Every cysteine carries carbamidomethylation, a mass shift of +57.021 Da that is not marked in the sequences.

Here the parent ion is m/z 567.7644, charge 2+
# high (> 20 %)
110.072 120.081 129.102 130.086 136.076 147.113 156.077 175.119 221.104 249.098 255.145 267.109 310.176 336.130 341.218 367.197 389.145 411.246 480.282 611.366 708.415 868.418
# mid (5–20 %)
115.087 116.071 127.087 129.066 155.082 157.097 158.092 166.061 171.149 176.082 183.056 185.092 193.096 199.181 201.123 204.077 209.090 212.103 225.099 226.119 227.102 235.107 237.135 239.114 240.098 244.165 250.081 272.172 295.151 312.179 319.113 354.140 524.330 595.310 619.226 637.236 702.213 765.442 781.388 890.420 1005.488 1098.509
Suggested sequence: EHSWDIGYK (0.99)
Theoretical neutral mass: 1133.5142 Da | Precursor error: +0.1 ppm | Share of listed intensity explained: 51% | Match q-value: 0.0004 | Neutral mass: 1133.514 Da | Order not shown by the fragments: none
What each peak is: 110.072: imm(H); 129.102: y1-H2O; 130.086: y1-NH3; 136.076: imm(Y); 147.113: y1; 225.099: int HS; 239.114: a2; 249.098: b2-H2O; 267.109: b2; 310.176: y2; 336.130: b3-H2O; 354.140: b3; 367.197: y3; 389.145: int SWD; 480.282: y4; 595.310: y5; 637.236: b5-H2O; 781.388: y6; 868.418: y7; 1005.488: y8

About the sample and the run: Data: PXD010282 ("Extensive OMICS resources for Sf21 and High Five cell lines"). Species listed for the study: Spodoptera frugiperda and Trichoplusia ni. Sample details: strain: Sf21; material: cells; extract: tryptic peptides, high pH reversed-phase prefractionated; method: MaxQuant Andromeda peak list, HCD FTMS. Protein digestion was performed with trypsin. The peak lists were processed by MaxQuant, which moves fragments of known charge to their 1+ m/z.